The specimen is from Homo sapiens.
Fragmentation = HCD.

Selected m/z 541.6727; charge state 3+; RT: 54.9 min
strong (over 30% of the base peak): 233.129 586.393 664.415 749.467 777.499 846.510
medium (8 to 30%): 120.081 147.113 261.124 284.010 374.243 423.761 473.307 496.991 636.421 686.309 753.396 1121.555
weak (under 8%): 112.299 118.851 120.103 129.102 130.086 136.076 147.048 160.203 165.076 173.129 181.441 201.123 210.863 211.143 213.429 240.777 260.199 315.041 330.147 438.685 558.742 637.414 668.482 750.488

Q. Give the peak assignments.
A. [(147.113, "y(1) +K"), (260.199, "y(2) +I"), (374.243, "y(3) +N"), (473.307, "y(4) +V"), (586.393, "y(5) +I"), (749.467, "y(6) +Y"), (846.510, "y(7) +P"), (423.761, "y(7)(2+)"), (201.123, "b(2) +TV"), (664.415, "b(6)"), (777.499, "b(7) +L"), (129.102, "y(1)-H2O"), (130.086, "y(1)-NH3"), (173.129, "a(2)"), (636.421, "a(6)"), (211.143, "internal PL"), (233.129, "internal PY-CO"), (261.124, "internal PY"), (136.076, "imm Y")]

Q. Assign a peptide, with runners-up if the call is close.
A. TVRPPLLPYIVNIK (secure)

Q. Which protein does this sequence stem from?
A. Nitric oxide-associated protein 1 (NOA1, Q8NC60), residues 654 to 667.